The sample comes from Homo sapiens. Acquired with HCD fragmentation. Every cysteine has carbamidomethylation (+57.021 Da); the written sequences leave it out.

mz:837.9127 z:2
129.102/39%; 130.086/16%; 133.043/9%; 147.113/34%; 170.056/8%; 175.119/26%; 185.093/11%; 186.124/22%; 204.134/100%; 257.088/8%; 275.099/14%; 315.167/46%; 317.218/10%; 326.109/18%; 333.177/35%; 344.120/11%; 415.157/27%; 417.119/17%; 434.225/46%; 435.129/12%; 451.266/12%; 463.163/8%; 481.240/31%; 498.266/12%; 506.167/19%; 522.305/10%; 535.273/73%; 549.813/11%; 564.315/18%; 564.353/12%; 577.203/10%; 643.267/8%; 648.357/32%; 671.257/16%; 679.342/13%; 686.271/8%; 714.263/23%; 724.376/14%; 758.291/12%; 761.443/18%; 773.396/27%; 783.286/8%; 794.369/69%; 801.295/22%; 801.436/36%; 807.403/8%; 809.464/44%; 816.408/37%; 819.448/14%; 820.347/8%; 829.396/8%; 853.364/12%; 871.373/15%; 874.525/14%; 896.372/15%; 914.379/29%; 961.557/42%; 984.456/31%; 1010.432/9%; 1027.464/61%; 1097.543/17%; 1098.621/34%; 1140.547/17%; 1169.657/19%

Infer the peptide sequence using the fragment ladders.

A neutral mass of 1673.811 Da follows from the precursor at m/z 837.9127 with charge 2+.

y ladder (C-terminus first), start = water + proton (19.018):
y1 147.113: +128.095 = K
y2 204.134: +57.021 = G
y3 333.177: +129.043 = E
y4 434.225: +101.048 = T
y5 535.273: +101.048 = T
y6 648.357: +113.084 = L/I
y7 761.443: +113.086 = L/I
y8 874.525: +113.082 = L/I
y9 961.557: +87.032 = S
y10 1098.621: +137.064 = H
y11 1169.657: +71.036 = A
Spacing between the final y ion and MH+: 505.16 = a gap, not read here

b series, N-terminal end first, starting from the mass of a proton (1.007):
b? 275.099: +274.092 = a gap that fits C(+57.02) + N (order open)
b? 435.129: +160.030 = C(+57.02)
b? 506.167: +71.038 = A
b? 577.203: +71.036 = A
b? 714.263: +137.060 = H
b? 801.295: +87.032 = S
b? 914.379: +113.084 = L/I
b? 1027.464: +113.085 = L/I
b? 1140.547: +113.083 = L/I

These singly charged ions give only part of the sequence: [274.092 Da]CAAHSLLLTTEGK. Leu and Ile weigh the same, so both are written L.

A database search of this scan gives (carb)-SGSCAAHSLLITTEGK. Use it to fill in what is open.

Gap 274.092 -> (carb)-SGS (274.091)
Peptide mass: 1673.804 Da (calculated).

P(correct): 99%
Peak assignments:
mz,ion
147.113,y(1)
204.134,y(2)
333.177,y(3)
434.225,y(4)
535.273,y(5)
648.357,y(6)
761.443,y(7)
874.525,y(8)
961.557,y(9)
1098.621,y(10)
549.813,y(10)++
1169.657,y(11)
275.099,b(3)
435.129,b(4)
506.167,b(5)
577.203,b(6)
714.263,b(7)
801.295,b(8)
914.379,b(9)
1027.464,b(10)
1140.547,b(11)
129.102,y(1)-H2O
130.086,y(1)-NH3
186.124,y(2)-H2O
315.167,y(3)-H2O
170.056,b(2)-H2O
257.088,b(3)-H2O
417.119,b(4)-H2O
783.286,b(8)-H2O
896.372,b(9)-H2O
686.271,a(7)
829.396,precursor-NH3++
451.266,int(HSLL)
133.043,Imm-C(cam)